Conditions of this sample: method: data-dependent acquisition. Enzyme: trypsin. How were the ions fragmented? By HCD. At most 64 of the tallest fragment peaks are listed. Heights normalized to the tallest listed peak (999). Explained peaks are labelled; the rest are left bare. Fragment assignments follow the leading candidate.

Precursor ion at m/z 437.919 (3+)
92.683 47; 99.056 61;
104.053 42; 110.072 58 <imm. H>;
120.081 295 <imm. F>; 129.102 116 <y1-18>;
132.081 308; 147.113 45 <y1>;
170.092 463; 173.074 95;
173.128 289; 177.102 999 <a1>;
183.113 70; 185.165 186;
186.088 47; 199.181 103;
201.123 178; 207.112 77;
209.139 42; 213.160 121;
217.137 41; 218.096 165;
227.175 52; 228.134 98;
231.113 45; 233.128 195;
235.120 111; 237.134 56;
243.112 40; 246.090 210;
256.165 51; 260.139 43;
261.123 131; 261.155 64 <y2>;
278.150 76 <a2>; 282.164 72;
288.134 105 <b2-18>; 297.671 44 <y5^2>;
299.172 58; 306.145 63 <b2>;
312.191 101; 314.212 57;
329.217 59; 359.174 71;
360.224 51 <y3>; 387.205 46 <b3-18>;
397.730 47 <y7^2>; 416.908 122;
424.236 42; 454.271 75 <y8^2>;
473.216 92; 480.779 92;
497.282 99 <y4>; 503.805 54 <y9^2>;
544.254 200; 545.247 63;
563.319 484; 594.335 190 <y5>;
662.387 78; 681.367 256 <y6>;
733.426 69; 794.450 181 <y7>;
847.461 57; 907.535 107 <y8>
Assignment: (+57.02)-FTVLISPHVNK
Confidence: 65%
Other possibilities: none
Precursor neutral mass: 1310.735 Da